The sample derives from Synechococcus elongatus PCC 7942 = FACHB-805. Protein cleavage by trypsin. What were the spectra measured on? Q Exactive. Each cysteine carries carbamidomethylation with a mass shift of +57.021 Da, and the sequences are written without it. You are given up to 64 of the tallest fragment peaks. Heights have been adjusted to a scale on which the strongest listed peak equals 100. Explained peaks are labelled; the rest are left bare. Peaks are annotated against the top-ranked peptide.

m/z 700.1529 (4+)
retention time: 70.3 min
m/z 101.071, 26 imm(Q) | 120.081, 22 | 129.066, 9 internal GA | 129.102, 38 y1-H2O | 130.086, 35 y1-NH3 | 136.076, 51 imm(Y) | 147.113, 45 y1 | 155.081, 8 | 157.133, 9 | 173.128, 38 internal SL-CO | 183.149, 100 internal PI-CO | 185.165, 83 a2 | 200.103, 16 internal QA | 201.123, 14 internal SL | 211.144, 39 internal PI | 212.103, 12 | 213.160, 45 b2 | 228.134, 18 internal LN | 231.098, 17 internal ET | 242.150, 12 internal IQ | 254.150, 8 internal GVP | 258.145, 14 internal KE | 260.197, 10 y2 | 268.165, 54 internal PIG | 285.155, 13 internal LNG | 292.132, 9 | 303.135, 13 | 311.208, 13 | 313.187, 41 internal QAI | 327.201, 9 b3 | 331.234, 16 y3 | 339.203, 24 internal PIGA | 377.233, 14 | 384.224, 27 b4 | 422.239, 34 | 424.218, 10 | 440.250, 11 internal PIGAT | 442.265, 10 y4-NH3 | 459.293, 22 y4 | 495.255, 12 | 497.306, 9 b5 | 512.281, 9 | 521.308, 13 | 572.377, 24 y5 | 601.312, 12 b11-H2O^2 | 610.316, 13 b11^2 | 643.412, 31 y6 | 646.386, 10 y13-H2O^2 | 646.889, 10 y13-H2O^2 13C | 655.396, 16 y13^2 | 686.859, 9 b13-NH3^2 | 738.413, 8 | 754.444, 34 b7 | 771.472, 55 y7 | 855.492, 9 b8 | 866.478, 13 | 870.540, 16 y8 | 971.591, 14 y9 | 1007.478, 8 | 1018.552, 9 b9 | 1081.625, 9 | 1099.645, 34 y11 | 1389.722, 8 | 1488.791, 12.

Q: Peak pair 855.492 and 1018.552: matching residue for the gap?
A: Difference 163.060, in line with tyrosine (Y) (residue mass 163.063).

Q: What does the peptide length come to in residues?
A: Residues: 27.

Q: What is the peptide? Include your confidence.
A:
#1 VLNGLKETYNSLGVPIGATVQAIQAIK (high, 99%)

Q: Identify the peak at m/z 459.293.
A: For m/z 459.293, the assignment is y4: the last 4 residues (QAIK), charge 1+.

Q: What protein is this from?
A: Allophycocyanin beta chain (apcB, P06113, Synechococcus sp.), residues 108 to 134.

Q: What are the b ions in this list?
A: b2, b3, b4, b5, b7, b8, b9 and b11.